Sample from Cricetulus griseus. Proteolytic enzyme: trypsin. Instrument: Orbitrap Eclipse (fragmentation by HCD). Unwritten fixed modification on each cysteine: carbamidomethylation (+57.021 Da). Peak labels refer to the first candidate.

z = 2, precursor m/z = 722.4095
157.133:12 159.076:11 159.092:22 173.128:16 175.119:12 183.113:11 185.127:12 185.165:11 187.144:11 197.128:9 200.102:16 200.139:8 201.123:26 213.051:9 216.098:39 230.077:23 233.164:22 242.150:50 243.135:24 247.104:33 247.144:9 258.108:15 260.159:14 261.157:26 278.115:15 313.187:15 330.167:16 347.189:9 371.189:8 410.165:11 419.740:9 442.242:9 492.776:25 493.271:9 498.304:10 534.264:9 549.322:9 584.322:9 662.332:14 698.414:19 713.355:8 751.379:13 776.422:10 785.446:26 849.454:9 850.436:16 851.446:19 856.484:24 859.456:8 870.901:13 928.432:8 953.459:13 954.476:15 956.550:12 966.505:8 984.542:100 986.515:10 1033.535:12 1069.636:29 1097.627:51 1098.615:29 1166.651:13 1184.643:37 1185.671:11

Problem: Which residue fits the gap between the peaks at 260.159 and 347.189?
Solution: Here the gap is 87.030, a match for serine (S) with its residue mass of 87.032.

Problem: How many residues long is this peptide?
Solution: 13 residues long.

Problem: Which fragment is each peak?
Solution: [(260.16, "y2 +QL"), (347.19, "y3 +S"), (498.30, "b4"), (698.41, "b6 +SL"), (785.45, "b7 +S"), (856.48, "b8 +A"), (984.54, "b9 +Q"), (492.78, "b9^2"), (1097.63, "b10 +L"), (549.32, "b10^2"), (1184.64, "b11 +S"), (242.15, "y2-H2O"), (243.14, "y2-NH3"), (330.17, "y3-NH3"), (419.74, "b8-H2O^2"), (1166.65, "b11-H2O"), (584.32, "b11-NH3^2"), (956.55, "a9"), (1069.64, "a10"), (313.19, "internal AQL")]

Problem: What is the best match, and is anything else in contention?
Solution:
  IRIDSLSAQLSQL, very high

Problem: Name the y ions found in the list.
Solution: y2 and y3.

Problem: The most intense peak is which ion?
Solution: At m/z 984.542 the ion is b9, which denotes the first 9 residues (IRIDSLSAQ), charge 1+.

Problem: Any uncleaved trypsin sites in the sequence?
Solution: Uncut after R2; total 1.

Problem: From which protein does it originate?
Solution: Prelamin-A/C (Lmna, A0A9J7J7R1), residues 347 to 359; it is shared, with other genes numbering 1.